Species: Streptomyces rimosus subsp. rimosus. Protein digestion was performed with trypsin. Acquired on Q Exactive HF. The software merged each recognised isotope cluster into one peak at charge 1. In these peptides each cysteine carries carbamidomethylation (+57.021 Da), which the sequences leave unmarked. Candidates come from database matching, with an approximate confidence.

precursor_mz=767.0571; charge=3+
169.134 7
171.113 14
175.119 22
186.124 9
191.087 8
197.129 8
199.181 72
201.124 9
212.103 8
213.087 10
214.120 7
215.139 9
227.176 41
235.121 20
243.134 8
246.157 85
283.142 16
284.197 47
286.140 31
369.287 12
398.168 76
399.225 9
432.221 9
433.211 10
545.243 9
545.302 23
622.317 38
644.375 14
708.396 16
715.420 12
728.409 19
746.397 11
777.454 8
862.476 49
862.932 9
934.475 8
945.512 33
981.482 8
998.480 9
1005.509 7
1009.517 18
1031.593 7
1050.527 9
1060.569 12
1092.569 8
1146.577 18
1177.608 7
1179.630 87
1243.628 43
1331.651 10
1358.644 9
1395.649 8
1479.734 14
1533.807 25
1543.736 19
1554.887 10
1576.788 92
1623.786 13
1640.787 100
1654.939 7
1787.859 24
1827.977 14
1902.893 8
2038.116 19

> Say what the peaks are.
175.119 is y1 +R | 246.157 is y2 +A | 432.221 is y4 +AD | 545.302 is y5 +I | 644.375 is y6 +V | 862.476 is y8 +FA | 1009.517 is y9 +M(+15.99) | 1146.577 is y10 +H | 1243.628 is y11 +P | 622.317 is y11 2+ | 1358.644 is y12 +D | 1543.736 is y14 +GQ | 1640.787 is y15 +P | 1787.859 is y16 +F | 1902.893 is y17 +D | 227.176 is b2 +LL | 284.197 is b3 +G | 934.475 is b17 2+ | 945.512 is y9-CH4SO | 1179.630 is y11-CH4SO | 1479.734 is y14-CH4SO | 1576.788 is y15-CH4SO | 199.181 is a2 | 171.113 is int(LG) | 213.087 is int(DP) | 235.121 is int(PH) | 283.142 is int(PGQ) | 286.140 is int(GID) | 398.168 is int(PGQD) | 399.225 is int(LGID) | 433.211 is int(GIDF)

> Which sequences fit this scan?
  LLGIDFPGQDPHM(+15.99)FAVIADAR (prob. 99%)

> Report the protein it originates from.
Pentachlorophenol 4-monooxygenase (pcpB4, A0ABY3YST9), residues 164 to 184.

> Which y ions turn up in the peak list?
y1, y2, y4, y5, y6, y8, y9, y10, y11, y12, y14, y15, y16 and y17.

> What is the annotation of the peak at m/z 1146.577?
The peak at m/z 1146.577 belongs to y10, i.e. the last 10 residues (HMFAVIADAR), charge 1+.